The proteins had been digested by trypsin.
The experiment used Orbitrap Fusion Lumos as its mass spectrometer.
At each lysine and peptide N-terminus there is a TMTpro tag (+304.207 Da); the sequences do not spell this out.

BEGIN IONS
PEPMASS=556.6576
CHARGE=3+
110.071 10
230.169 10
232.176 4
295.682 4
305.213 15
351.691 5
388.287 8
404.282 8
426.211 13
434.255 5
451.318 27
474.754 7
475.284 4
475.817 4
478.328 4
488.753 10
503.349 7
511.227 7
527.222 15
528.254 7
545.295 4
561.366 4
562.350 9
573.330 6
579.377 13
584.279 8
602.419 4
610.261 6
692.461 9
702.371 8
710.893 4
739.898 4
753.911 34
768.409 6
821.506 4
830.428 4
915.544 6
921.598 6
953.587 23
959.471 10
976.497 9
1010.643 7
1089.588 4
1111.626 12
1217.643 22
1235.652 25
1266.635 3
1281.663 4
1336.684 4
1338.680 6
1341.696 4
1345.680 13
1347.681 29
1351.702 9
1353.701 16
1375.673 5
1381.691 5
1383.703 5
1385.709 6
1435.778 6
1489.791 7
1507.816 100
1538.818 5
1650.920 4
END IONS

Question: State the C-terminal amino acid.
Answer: K, that is, lysine.

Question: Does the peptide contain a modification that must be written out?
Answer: No, nothing to report.

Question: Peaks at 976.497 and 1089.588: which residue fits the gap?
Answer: Delta = 113.091; match: leucine or isoleucine (L/I) (residue mass 113.084).

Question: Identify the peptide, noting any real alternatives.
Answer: EREQELQK
Confidence in the match: 99%

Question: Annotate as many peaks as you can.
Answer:
451.318 → y1
579.377 → y2
692.461 → y3
821.506 → y4
475.284 → y5++
434.255 → b1
295.682 → b2++
976.497 → b5
488.753 → b5++
1089.588 → b6
545.295 → b6++
1217.643 → b7
561.366 → y2-H2O
562.350 → y2-NH3
573.330 → b2-NH3
702.371 → b3-NH3
351.691 → b3-NH3++
830.428 → b4-NH3
959.471 → b5-NH3
305.213 → whole tag

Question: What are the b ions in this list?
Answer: b1, b2, b5, b6 and b7.